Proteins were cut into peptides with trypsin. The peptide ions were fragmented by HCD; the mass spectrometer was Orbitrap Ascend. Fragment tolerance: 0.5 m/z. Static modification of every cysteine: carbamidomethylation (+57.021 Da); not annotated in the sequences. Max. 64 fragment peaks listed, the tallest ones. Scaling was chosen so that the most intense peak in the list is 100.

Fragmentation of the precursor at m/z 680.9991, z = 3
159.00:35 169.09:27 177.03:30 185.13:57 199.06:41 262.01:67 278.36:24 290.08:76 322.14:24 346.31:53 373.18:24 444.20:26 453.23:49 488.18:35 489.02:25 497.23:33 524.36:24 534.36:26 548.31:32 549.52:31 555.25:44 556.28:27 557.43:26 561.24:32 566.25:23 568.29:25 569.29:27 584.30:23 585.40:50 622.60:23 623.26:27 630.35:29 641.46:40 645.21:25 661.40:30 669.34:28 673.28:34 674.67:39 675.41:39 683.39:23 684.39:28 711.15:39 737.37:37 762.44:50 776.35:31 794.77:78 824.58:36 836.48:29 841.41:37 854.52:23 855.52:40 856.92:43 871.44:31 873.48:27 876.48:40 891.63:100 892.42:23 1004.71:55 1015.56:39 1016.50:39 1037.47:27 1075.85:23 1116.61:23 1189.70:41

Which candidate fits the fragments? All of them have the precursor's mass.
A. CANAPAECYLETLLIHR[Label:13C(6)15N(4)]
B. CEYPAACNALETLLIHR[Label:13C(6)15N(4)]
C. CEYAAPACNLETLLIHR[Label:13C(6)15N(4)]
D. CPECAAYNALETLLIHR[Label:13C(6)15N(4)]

Answer B: CEYPAACNALETLLIHR[Label:13C(6)15N(4)]. Matched b and y ions per candidate: 11 for A, 16 for B, 14 for C and 11 for D.

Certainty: 99%
Interpreted peaks: 185.13 = y1, 322.14 = y2, 548.31 = y4, 661.40 = y5, 762.44 = y6, 891.63 = y7, 1004.71 = y8, 1189.70 = y10, 711.15 = y12²⁺, 876.48 = y15²⁺, 290.08 = b2, 453.23 = b3, 1037.47 = b9, 873.48 = y7-H2O, 262.01 = a2, 794.77 = y14²⁺ or b14-H2O²⁺